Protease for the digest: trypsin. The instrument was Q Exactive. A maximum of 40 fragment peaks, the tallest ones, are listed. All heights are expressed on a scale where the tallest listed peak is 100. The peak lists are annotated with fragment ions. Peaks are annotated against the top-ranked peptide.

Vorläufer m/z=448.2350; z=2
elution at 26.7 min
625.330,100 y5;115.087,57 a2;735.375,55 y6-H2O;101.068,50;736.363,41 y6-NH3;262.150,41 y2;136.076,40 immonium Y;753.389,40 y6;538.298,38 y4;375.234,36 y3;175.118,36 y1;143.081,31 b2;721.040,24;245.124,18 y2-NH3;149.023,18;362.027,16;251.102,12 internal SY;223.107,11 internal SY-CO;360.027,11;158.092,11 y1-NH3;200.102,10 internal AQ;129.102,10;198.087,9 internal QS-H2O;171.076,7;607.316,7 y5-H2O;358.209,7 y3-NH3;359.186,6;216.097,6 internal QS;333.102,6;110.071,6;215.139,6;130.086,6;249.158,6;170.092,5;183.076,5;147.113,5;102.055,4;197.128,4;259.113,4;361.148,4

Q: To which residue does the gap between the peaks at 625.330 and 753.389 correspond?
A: The spacing of 128.059 matches glutamine (Q), whose residue mass is 128.059.

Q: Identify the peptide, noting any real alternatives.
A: AAQSYISR (prob. 99%)

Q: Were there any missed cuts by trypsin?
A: No site was missed.

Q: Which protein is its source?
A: Tetratricopeptide repeat protein (HMPREF9195_01450, A0AA87TER6, Treponema medium), residues 176 to 183.

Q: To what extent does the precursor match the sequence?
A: Expected m/z 448.2352; deviation -0.5 ppm.

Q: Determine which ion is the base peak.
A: At m/z 625.330: y5, corresponding to the last 5 residues (SYISR), charge 1+.